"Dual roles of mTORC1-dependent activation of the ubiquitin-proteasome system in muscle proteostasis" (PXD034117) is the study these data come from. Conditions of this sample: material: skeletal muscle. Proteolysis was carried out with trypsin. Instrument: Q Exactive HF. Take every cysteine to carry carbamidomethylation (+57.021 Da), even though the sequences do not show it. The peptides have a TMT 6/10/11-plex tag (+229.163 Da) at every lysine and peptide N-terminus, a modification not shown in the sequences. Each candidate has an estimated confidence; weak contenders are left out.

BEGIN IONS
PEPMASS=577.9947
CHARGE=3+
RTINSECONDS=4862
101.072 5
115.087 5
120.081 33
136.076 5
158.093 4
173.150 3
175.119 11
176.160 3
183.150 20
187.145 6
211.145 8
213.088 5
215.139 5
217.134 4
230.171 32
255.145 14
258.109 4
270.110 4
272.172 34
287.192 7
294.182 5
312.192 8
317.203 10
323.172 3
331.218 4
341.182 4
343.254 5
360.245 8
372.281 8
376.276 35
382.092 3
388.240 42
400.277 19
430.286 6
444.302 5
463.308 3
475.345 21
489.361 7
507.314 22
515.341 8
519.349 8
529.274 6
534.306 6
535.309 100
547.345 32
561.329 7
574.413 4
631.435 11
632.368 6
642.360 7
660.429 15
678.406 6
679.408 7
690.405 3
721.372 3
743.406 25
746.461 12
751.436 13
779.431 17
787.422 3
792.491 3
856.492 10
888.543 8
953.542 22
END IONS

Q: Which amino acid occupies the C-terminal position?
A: Residue: arginine (R).

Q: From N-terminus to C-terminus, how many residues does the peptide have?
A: The peptide has 13 residues.

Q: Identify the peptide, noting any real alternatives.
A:
* SAFPFPITLQEPR (confident, 99%)

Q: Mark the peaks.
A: 535.309 = b3, 388.240 = b2, 272.172 = y2, 120.081 = imm(F), 230.171 = intact tag, 743.406 = y6, 507.314 = a3, 953.542 = y8, 183.150 = internal PI-CO, 779.431 = b5, 255.145 = y2-NH3, 751.436 = a5, 175.119 = y1, 856.492 = y7, 317.203 = b1, 211.145 = internal PI, 312.192 = internal PIT, 360.245 = a2, 642.360 = y5, 529.274 = y4, 187.145 = internal IT-CO, 101.072 = imm(Q), 294.182 = internal PIT-H2O, 215.139 = internal IT, 158.093 = y1-NH3, 258.109 = internal QE
Likely also present: GLFIIDPNGVVK, charge 3, m/z 577.36; its peaks: 376.276 = y1, 400.277 = b2, 475.345 = y2, 547.345 = b3, 574.413 = y3, 631.435 = y4, 660.429 = b4, 888.543 = b6